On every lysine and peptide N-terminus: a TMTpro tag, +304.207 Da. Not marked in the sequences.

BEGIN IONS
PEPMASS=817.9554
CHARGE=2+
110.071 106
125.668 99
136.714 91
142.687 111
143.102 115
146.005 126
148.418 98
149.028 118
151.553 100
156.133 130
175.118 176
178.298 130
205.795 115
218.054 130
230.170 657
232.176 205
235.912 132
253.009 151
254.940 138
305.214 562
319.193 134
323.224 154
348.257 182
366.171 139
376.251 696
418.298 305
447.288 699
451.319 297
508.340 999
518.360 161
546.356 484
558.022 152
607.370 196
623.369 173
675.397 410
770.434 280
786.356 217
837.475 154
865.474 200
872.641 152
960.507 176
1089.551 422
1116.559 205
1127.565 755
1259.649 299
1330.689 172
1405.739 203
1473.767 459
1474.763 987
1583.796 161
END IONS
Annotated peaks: 508.340 y2 | 1127.565 b7 | 447.288 b2 | 376.251 b1 | 305.214 whole tag | 546.356 b3 | 1089.551 y6 | 675.397 b4 | 1259.649 y8 | 451.319 y1 | 770.434 y4 | 865.474 b5 | 348.257 a1 | 960.507 y5 | 623.369 y3 | 518.360 a3 | 837.475 a5
What it could be:
#1 AAVEW[+3.9949]FDGK: probable, 90%
Chemical formula: C63[13C]14H117N13[15N]4O21
Precursor mass error: +0.1 ppm
Share of listed intensity explained: 51%
Bond coverage: 8 of 8
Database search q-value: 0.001
Species: Mus musculus
Neutral mass: 1633.896 Da

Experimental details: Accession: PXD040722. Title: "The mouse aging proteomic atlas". Species of origin: Mus musculus. Sample details: strain: C57BL/6J; genotype: wild type; mixed in run: ages 6, 15, 24 and 30 months. The proteins had been digested by trypsin. Spectra were acquired on Orbitrap Fusion Lumos.